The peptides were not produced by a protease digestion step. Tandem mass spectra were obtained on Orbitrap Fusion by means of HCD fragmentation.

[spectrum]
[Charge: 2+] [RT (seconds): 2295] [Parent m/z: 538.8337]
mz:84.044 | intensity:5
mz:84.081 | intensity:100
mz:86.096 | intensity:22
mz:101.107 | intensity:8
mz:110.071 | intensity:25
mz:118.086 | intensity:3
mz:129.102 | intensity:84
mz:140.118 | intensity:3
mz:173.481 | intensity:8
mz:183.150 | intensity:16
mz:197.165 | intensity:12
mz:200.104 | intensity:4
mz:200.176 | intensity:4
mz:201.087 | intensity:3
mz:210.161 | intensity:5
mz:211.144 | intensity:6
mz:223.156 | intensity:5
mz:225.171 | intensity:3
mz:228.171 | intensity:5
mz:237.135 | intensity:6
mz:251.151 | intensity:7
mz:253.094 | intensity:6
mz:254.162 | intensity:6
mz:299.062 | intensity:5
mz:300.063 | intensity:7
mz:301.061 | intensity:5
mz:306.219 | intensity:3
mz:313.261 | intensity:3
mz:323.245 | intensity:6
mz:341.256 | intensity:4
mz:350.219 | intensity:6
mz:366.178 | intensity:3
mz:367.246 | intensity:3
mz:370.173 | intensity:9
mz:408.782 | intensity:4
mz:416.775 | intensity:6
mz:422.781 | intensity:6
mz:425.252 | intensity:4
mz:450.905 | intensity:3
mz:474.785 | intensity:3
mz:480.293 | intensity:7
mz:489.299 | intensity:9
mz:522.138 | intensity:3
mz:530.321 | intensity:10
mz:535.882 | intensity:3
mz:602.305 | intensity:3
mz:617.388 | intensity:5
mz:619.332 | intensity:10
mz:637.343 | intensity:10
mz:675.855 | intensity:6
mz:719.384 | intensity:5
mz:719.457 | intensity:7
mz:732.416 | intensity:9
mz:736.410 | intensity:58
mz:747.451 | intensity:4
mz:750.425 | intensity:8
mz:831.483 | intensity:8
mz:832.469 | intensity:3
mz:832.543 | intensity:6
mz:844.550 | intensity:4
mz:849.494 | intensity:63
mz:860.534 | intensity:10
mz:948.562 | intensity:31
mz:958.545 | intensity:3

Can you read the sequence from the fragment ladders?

From precursor m/z 538.8337 and charge 2+, the neutral mass comes to 1075.653 Da.

y ions read from the C-terminal end; the starting point is water plus a proton (19.018):
y1 118.086: +99.068 = V
y3 370.173: +252.087 = a gap that fits D + H (order open)
y ion 736.410: +366.237 = a gap of unknown composition
y ion 849.494: +113.084 = L/I
y ion 948.562: +99.068 = V
MH+ exceeds the last y ion by 128.10, corresponding to K

b series, N-terminal residue first, counted from a proton (1.007):
b2 228.171: +227.164 = a gap that fits K + V (order open)
b3 341.256: +113.085 = L/I
b ion 844.550: +503.294 = a gap of unknown composition
(MH+ - H2O) less the final b ion: 214.10 = a gap that fits D + V (order open)

Between the cleavages of b 844.550 and y 370.173, by the precursor mass: 137.06 = H
Between the cleavages of b 844.550 and y 118.086, by the precursor mass: 115.03 = D

Putting the steps together: KVL<gap 366.237>HDV. This is not a full sequence. L is written for L/I.

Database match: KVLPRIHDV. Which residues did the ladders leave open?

366.237 Da is PRI, whose residues add up to 366.238.
Peptide mass: 1075.650 Da (calculated).

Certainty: 0.99
Fragment assignments: 84.081: immonium K-NH3, 86.096: immonium L/I, 101.107: a1, 110.071: immonium H, 118.086: y1, 200.176: a2, 210.161: b2-H2O, 211.144: b2-NH3, 223.156: internal IH-CO, 228.171: b2, 251.151: internal IH, 253.094: internal HD, 254.162: internal PR, 313.261: a3, 323.245: b3-H2O, 341.256: b3, 366.178: internal IHD, 367.246: internal LPR, 370.173: y3, 422.781: b7²⁺, 425.252: y7²⁺, 474.785: y8²⁺, 480.293: b8²⁺, 530.321: precursor-NH3²⁺, 619.332: internal PRIHD, 719.384: y6-NH3, 736.410: y6, 831.483: y7-H2O, 832.469: y7-NH3, 844.550: b7, 849.494: y7, 948.562: y8